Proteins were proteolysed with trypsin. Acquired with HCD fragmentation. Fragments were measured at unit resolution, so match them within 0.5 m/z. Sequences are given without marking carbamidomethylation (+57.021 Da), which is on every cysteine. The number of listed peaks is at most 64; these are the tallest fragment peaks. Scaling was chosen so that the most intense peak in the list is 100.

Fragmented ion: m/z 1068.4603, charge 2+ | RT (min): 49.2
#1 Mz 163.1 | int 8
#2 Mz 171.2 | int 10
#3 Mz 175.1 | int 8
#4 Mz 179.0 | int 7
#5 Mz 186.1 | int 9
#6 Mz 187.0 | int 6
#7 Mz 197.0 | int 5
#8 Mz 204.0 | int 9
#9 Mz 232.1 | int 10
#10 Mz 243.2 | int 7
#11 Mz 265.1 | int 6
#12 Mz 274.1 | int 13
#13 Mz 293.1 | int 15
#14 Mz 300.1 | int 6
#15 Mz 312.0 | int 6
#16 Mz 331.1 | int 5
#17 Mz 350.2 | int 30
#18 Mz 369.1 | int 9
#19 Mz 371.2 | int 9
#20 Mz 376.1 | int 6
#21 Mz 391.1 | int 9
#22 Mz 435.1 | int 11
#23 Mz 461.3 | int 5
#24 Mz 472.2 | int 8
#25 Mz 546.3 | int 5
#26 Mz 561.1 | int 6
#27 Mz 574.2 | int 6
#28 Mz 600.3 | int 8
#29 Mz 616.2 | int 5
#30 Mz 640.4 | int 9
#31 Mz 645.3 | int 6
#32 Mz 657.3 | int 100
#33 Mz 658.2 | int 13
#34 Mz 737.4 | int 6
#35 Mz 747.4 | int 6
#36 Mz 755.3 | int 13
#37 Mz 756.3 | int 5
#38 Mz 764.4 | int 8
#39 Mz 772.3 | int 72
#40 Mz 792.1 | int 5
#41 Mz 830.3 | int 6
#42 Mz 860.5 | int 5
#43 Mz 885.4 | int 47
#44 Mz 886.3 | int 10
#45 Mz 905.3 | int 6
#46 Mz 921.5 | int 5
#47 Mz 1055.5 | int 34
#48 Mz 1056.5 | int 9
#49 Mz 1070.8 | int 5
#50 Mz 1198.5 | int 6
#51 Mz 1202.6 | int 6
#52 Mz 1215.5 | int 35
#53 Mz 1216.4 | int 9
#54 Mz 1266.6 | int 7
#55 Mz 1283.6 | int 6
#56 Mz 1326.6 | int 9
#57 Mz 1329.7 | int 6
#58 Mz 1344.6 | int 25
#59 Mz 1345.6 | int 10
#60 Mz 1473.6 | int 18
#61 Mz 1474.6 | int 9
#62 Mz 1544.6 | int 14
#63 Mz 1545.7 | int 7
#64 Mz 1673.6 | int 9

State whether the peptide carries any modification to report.
No.

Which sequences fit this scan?
YEGLEAEECGILDGCAHGR
How sure: firm
Other possibilities: none

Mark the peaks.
{"y6+": 657.3, "y7+": 772.3, "y8+": 885.4, "y11+": 1215.5, "y10+": 1055.5, "b3+": 350.2, "y12+": 1344.6, "y13+": 1473.6, "b2+": 293.1, "y14+": 1544.6, "y7-NH3+": 755.3, "y6+ iso1": 658.2, "a4+": 435.1, "y8+ iso1": 886.3, "y2+": 232.1, "y12+ iso1": 1345.6, "y10+ iso1": 1056.5, "y3+": 369.1, "y15+": 1673.6, "y12-H2O+": 1326.6, "y13+ iso1": 1474.6, "y11+ iso1": 1216.4, "y6-NH3+": 640.4, "a7+": 764.4, "y1+": 175.1, "y5+": 600.3, "y14+ iso1": 1545.7, "b6-H2O+": 645.3, "y11-NH3+": 1198.5, "a2+": 265.1, "y13++": 737.4, "b5-H2O+": 574.2, "y7-NH3+ iso1": 756.3, "b8+": 921.5}

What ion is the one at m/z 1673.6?
Identity of m/z 1673.6: y15+ - the last 15 residues (EAEECGILDGCAHGR), charge 1+.

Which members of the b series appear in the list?
b2, b3 and b8.

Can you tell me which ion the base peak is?
m/z: 657.3 | Ion: y6+ | Description: the last 6 residues (GCAHGR), charge 1+

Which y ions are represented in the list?
y1, y2, y3, y5, y6, y7, y8, y10, y11, y12, y13, y14 and y15.